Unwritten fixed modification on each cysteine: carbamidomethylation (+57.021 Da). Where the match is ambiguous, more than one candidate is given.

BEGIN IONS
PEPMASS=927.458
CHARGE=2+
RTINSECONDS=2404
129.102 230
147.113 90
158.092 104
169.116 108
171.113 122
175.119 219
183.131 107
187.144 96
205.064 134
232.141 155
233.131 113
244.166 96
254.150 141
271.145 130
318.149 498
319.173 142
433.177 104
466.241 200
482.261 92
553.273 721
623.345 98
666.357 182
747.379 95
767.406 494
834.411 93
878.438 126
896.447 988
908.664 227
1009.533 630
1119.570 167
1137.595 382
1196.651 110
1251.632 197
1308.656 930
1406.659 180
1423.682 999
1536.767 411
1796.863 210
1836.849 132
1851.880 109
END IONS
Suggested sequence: LGM(+15.99)IDGNQIETISFSGR
Certainty: 0.99
Explained intensity: 79% | Backbone bonds with an ion: 15 of 16 | Protein: Formamidopyrimidine-DNA glycosylase catalytic domain-containing protein (LOC112276680, A0A2K1IHH8) | Position in protein: 251-267 | Measured neutral mass: 1852.901 Da | Order not shown by the fragments: L1-G2
What each peak is: y(1)-NH3 158.092, b(2) 171.113, y(1) 175.119, int GM(+15.99) 205.064, y(2) 232.141, b(3)-CH4SO 254.150, b(3) 318.149, y(3) 319.173, int GM(+15.99)ID 433.177, y(4) 466.241, b(5)-CH4SO 482.261, y(5) 553.273, y(6) 666.357, y(7) 767.406, y(8)-H2O 878.438, y(8) 896.447, y(9) 1009.533, y(10) 1137.595, y(11) 1251.632, y(12) 1308.656, y(13)-NH3 1406.659, y(13) 1423.682, y(14) 1536.767

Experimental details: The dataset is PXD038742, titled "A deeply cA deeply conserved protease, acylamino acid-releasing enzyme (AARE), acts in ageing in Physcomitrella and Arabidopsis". Sample details: organism: Physcomitrella patens. Proteins were proteolysed with trypsin. Recorded on Q Exactive.